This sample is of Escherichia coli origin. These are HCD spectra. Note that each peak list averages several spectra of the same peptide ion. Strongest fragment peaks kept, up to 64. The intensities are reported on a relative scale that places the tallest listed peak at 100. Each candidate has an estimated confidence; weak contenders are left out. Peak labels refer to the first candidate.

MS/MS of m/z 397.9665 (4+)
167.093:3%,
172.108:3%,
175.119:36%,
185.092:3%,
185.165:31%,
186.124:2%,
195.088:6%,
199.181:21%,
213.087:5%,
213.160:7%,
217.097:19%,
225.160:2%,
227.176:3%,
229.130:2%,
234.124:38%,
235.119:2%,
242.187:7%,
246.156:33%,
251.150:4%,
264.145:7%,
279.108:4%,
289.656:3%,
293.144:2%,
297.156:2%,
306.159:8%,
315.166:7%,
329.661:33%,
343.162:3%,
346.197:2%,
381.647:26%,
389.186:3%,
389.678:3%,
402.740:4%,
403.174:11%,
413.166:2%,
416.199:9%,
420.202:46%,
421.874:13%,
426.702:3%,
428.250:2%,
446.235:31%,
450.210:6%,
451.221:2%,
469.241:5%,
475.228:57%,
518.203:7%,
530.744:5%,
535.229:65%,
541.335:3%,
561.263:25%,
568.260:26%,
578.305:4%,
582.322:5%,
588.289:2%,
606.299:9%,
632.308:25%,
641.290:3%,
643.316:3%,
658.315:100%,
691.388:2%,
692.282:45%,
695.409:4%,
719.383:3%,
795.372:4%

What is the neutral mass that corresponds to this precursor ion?
Mass (neutral) 1587.837 Da, computed as (m/z − 1.00728) × 4.

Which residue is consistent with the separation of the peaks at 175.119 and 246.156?
The spacing comes out at 71.037. That corresponds to alanine (A), residue mass 71.037.

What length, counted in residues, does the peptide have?
Length: 15 residues.

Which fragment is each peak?
167.093 GH-CO internal
175.119 y1
185.092 PD-CO internal
185.165 a2
186.124 KG internal
195.088 GH internal
199.181 LL-CO internal
213.087 PD internal
213.160 b2
227.176 LL internal
229.130 y2-NH3
235.119 HP internal
242.187 LK internal
246.156 y2
297.156 KGE-H2O internal
315.166 KGE internal
329.661 y6(2+)
389.186 y7-H2O(2+)
389.678 y7-NH3(2+)
413.166 PDAE internal
421.874 y12(3+)
426.702 y8(2+)
428.250 LKGE internal
446.235 y4
475.228 y9(2+)
530.744 y10-H2O(2+)
561.263 y5
568.260 y11(2+)
632.308 y12(2+)
641.290 y6-NH3
658.315 y6
795.372 y7

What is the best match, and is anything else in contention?
* VLLKGEPGHPDAEAR | very high